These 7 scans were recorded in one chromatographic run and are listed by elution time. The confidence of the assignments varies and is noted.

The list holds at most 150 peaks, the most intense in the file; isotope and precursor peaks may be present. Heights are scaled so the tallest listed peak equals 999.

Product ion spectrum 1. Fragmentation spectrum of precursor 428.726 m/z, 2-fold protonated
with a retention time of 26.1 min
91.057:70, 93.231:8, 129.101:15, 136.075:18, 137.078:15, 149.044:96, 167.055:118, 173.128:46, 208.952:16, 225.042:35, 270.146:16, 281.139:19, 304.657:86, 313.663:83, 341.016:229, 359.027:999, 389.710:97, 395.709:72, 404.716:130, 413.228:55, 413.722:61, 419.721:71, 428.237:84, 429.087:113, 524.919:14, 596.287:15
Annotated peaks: 596.287 b5, 129.101 y1-H2O, 419.721 prec-H2O++
Likeliest peptide: KC[+57.0215]GHLGGK
Confidence in the match: 0.60
Lower-ranked matches: none close

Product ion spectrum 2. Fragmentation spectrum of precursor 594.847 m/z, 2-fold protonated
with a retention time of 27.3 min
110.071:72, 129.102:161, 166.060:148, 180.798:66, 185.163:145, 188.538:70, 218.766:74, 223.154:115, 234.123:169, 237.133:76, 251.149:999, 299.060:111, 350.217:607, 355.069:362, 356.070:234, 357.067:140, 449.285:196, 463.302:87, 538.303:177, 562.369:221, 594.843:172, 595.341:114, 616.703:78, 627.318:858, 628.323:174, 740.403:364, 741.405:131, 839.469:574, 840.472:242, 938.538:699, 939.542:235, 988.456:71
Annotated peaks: 627.318 y6, 740.403 y7, 839.469 y8, 938.538 y9, 538.303 y10++, 251.149 b2, 350.217 b3, 449.285 b4, 562.369 b5, 223.154 a2, 594.843 prec++, 237.133 HV internal, 110.071 Imm-H, 595.341 prec++ M+1, 628.323 y6 M+1, 741.405 y7 M+1, 840.472 y8 M+1, 939.542 y9 M+1
Likeliest peptide: LHVVLPGSPNR
Confidence in the match: 0.99
Lower-ranked matches: none close
Formula: C53H89N17O14

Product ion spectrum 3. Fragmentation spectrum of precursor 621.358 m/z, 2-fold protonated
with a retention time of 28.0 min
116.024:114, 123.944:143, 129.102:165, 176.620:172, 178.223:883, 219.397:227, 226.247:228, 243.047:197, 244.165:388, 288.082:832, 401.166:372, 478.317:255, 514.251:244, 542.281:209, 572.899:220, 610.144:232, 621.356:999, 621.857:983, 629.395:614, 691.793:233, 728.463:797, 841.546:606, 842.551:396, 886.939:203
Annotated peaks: 244.165 y2, 629.395 y6, 728.463 y7, 841.546 y8, 288.082 b3, 401.166 b4, 514.251 b5, 129.102 y1-H2O, 621.356 prec++, 621.857 prec++ M+1, 842.551 y8 M+1
Likeliest peptide: DGDILVGKVTPK
Confidence in the match: 0.90
Lower-ranked matches: none close
Formula: C55H96N14O18

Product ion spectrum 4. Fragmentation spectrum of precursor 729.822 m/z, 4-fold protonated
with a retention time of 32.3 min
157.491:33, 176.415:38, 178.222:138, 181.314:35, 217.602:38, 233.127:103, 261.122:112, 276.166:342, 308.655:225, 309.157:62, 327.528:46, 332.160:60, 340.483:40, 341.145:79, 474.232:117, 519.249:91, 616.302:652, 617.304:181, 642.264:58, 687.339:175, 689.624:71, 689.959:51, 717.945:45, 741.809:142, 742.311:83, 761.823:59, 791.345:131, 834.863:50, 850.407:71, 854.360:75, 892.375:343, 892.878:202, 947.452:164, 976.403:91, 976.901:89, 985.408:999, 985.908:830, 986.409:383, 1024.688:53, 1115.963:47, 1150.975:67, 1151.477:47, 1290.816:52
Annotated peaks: 276.166 y2, 519.249 y5, 616.302 y6, 308.655 y6++, 687.339 y7, 850.407 y8, 947.452 y9, 474.232 y9++, 642.264 b10++, 741.809 b13++, 791.345 b14++, 834.863 b15++, 892.375 b16++, 985.408 b18++, 689.624 b19+++, 1150.975 b21++, 976.403 b18-H2O++, 233.127 PY-CO internal, 261.122 PY internal, 332.160 PYA internal, 341.145 PGAD internal, 309.157 y6++ M+1, 617.304 y6 M+1, 689.959 b19+++ M+1, 742.311 b13++ M+1, 892.878 b16++ M+1, 976.901 b18-H2O++ M+1, 985.908 b18++ M+1, 986.409 b18++ M+2, 1151.477 b21++ M+1
Likeliest peptide: FDADRYRDEDAAGVSDADPYAPGADTR
Confidence in the match: 0.90
Lower-ranked matches: none close
Formula: C122H178N36O48

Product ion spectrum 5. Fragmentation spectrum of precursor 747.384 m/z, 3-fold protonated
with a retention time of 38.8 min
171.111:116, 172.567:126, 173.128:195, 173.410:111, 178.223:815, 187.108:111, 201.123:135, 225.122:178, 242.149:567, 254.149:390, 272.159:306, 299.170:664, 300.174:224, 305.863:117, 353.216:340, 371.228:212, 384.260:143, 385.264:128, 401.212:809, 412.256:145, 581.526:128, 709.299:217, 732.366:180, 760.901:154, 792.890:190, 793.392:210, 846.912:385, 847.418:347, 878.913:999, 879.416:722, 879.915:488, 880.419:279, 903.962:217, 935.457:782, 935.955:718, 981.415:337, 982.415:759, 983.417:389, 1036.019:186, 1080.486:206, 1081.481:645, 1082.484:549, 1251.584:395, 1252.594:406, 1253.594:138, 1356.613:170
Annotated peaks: 401.212 y3, 792.890 y14++, 878.913 y16++, 935.457 y17++, 171.111 b2, 272.159 b3, 371.228 b4, 846.912 y16-CH4SO++, 254.149 b3-H2O, 353.216 b4-H2O, 793.392 y14++ M+1, 847.418 y16-CH4SO++ M+1, 879.416 y16++ M+1, 879.915 y16++ M+2, 880.419 y16++ M+3, 935.955 y17++ M+1
Likeliest peptide: GITVLGDRPPM[+15.9949]VSVTNADPER
Confidence in the match: 0.90
Lower-ranked matches: none close
Formula: C94H158N28O33S

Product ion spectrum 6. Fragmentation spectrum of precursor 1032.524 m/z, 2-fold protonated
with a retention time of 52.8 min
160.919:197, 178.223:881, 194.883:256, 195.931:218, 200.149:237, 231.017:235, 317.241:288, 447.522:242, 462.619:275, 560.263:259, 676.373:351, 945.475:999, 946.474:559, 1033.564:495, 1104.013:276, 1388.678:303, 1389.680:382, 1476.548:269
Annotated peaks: 945.475 y9, 676.373 b6, 1388.678 b13, 560.263 b5-NH3, 946.474 y9 M+1, 1389.680 b13 M+1
Likeliest peptide: QTLYAVSQDLPGDTFVGPR
Confidence in the match: 0.60
Lower-ranked matches: none close

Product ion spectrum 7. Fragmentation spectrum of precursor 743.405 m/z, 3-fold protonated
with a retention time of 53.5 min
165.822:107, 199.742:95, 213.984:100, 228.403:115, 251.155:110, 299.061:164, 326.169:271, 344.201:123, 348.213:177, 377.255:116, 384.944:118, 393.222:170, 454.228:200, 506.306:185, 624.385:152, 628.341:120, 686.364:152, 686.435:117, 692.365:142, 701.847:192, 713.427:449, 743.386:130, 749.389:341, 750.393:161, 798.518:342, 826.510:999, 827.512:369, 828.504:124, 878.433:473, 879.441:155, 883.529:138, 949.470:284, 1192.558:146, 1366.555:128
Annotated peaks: 393.222 y3, 506.306 y4, 692.365 y6, 749.389 y7, 878.433 y8, 949.470 y9, 1192.558 y11, 701.847 y13++, 713.427 b7, 826.510 b8, 624.385 b6-H2O, 348.213 b7-H2O++, 798.518 a8, 326.169 PLD internal, 454.228 PLDQ internal, 750.393 y7 M+1, 827.512 b8 M+1, 879.441 y8 M+1
Likeliest peptide: RTIAVTALPLDQAEGADIFAR
Confidence in the match: 0.90
Lower-ranked matches: none close
Formula: C98H162N28O31

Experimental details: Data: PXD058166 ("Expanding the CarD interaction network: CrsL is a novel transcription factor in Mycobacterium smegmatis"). The origin of the sample is Mycolicibacterium smegmatis. Recorded for this sample: material: cells; genotype: ApeB-FLAG; treatment: anhydrotetracycline induction; dose: 10 ng/mL anhydrotetracycline; time: exponential phase (6 h); medium: Middlebrook 7H9 with 0.2% glycerol and 0.05% Tween 80; extract: anti-FLAG immunoprecipitation eluate. The digest was prepared with trypsin. Acquired on Orbitrap Fusion Lumos with HCD.